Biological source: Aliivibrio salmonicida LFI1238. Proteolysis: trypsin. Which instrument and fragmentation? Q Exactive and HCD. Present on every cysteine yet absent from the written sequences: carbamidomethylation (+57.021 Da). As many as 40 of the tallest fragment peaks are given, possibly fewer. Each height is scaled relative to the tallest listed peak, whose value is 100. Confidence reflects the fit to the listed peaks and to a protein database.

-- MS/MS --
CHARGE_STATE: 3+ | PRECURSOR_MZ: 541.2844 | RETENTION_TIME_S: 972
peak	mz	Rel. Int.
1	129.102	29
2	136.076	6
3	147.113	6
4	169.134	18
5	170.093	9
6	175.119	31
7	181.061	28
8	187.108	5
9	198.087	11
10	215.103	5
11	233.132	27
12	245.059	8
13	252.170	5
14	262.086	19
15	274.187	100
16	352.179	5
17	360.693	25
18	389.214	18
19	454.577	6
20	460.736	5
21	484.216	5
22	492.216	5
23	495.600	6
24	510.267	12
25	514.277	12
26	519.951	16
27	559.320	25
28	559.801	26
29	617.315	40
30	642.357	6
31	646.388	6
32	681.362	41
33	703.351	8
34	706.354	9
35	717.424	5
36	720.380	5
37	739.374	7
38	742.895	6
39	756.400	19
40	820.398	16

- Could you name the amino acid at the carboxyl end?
  R, that is, arginine.

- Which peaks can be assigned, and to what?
  y11++ at 681.36 | y10++ at 617.32 | y1 at 175.12 | a2 at 233.13 | y9++ at 559.80 | y5++ at 360.69 | b7-NH3 at 756.40 | p-CH4SO+++ at 519.95 | y8++ at 510.27 | y5-NH3 at 703.35 | y11+++ at 454.58 | imm. Y at 136.08 | y7++ at 460.74 | y5-NH3++ at 352.18 | y5 at 720.38 | DV internal at 215.10 | DV-CO internal at 187.11

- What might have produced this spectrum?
  M[+15.9949]IKDVVAEPYRER
P(correct): 0.99
Likely interfering peptide: NM[+15.9949]NM[+15.9949]GIDVR, 2+, precursor 541.24. Ions: b2 at 262.09 | y2 at 274.19 | y3 at 389.21 | y5 at 559.32 | y6 at 706.35 | y7 at 820.40